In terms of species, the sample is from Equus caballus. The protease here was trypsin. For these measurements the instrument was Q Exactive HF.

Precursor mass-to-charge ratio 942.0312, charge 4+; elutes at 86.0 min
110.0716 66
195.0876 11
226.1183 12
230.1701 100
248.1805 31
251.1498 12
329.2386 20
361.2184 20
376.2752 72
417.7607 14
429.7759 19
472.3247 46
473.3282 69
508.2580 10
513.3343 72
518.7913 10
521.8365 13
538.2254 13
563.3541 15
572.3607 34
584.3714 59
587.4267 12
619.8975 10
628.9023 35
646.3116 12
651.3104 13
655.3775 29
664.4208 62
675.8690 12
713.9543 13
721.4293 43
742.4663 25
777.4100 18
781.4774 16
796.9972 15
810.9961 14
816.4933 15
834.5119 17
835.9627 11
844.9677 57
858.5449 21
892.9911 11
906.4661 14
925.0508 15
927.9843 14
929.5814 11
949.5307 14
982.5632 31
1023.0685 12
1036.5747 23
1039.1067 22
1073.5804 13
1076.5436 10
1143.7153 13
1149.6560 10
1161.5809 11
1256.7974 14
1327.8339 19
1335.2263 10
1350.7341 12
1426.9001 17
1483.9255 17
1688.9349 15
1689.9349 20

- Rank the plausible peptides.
  [+229.1629]-K[+229.1629]VGDALTLAVGHLDDLPGALSNLSDLHAHK[+229.1629]
Confidence: very high, 99%
Alternative assignments: none

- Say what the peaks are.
  * 376.28 = y1+
* 513.33 = y2+
* 584.37 = y3+
* 721.43 = y4+
* 361.22 = y4++
* 834.51 = y5+
* 417.76 = y5++
* 1036.57 = y7+
* 518.79 = y7++
* 1149.66 = y8+
* 1350.73 = y10+
* 675.87 = y10++
* 1688.93 = y14+
* 844.97 = y14++
* 587.43 = b1+
* 858.54 = b4+
* 429.78 = b4++
* 929.58 = b5+
* 521.84 = b6++
* 1143.72 = b7+
* 572.36 = b7++
* 1256.80 = b8+
* 628.90 = b8++
* 1327.83 = b9+
* 664.42 = b9++
* 1426.90 = b10+
* 713.95 = b10++
* 1483.93 = b11+
* 742.47 = b11++
* 811.00 = b12++
* 925.05 = b14++
* 982.56 = b15++
* 655.38 = b15+++
* 1039.11 = b16++
* 835.96 = y14-H2O++
* 892.99 = y15-NH3++
* 563.35 = b7-H2O++
* 619.90 = b8-H2O++
* 195.09 = GH internal
* 226.12 = PGA internal
* 251.15 = HL internal
* 110.07 = H immonium
* 230.17 = cleaved tag
* 1689.93 = y14+ 13C

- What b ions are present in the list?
  b1, b4, b5, b6, b7, b8, b9, b10, b11, b12, b14, b15 and b16.